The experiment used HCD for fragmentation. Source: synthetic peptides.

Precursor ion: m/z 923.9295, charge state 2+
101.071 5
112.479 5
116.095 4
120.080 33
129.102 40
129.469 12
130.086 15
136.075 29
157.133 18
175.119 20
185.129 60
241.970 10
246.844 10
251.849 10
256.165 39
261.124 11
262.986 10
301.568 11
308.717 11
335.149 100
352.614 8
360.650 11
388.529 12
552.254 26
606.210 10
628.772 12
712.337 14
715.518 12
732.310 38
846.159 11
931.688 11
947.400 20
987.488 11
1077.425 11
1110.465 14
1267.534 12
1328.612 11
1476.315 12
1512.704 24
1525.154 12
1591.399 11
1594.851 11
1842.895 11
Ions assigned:
  175.119 y1 +R
  335.149 y2 +C[+57.0215]
  732.310 y6
  947.400 y8 +SQ
  552.254 y9++ +R
  185.129 b2 +LA
  256.165 b3 +A
  987.488 b9
  1512.704 b14
  157.133 a2
  101.071 imm(Q)
  120.080 imm(F)
Assignment: LAAFPEDRSQPGQDC[+57.0215]R - 0.99
Mods: carbamidomethylation on C15; Precursor mass error: +0.9 ppm; Matched intensity: 51%; Cleavages seen: 8 of 15; Measured neutral mass: 1845.844 Da; Stretches of unproven order: L1-A2, F4-D7, P11-D14